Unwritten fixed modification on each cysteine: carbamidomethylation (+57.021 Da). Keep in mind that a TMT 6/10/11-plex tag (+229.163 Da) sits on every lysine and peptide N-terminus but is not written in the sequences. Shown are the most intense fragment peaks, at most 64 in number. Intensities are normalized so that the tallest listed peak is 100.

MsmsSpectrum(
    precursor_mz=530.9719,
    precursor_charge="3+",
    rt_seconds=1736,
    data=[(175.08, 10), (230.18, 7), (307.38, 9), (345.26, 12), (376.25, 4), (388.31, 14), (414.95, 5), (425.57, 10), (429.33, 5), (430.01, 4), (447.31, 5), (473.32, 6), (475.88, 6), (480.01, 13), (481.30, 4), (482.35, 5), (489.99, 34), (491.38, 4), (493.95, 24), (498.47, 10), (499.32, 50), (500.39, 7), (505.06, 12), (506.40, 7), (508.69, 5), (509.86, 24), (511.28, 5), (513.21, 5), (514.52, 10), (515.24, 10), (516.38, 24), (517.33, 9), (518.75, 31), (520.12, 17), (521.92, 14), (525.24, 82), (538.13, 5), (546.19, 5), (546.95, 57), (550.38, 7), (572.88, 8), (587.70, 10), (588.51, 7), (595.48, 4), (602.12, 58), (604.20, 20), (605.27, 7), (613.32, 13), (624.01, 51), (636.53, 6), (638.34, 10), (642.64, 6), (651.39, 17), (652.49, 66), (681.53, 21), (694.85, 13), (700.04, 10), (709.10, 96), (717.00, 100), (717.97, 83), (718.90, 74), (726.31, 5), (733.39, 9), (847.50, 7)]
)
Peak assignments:
| m/z | ion |
|---|---|
| 175.08 | y1 |
| 499.32 | y4 |
| 613.32 | y5 |
| 307.38 | y5++ |
| 550.38 | y7++ |
| 624.01 | y8++ |
| 345.26 | b1 |
| 425.57 | b3++ |
| 489.99 | b4++ |
| 546.95 | b5++ |
| 595.48 | b6++ |
| 652.49 | b7++ |
| 709.10 | b8++ |
| 700.04 | b8-H2O++ |
| 525.24 | parent-H2O+++ |
| 500.39 | y4 M+1 |
Proposed peptide: DFKENPNLR [almost certain, 99%]
Formula: C65[13C]8H117N17[15N]2O20
Theoretical neutral mass: 1589.8931 Da
Mass error: +0.5 ppm
Explained intensity: 41%
Source protein: Serine/threonine-protein kinase PRP4 homolog (PRP4K, Q13523)
Position in protein: 657-665
Protein's organism: Homo sapiens
Order not shown by the fragments: none

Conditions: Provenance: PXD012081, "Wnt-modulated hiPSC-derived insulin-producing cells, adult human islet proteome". Source species: Homo sapiens. Conditions of this sample: run type: fraction series; material: hiPSC-derived pancreatic endocrine cells and adult pancreatic islets (mixed in TMT pool); extract: basic pH reversed-phase peptide fraction. Protease used: trypsin. Spectra from Orbitrap Fusion, fragmentation method CID. Fragment m/z values are accurate only to about 0.5.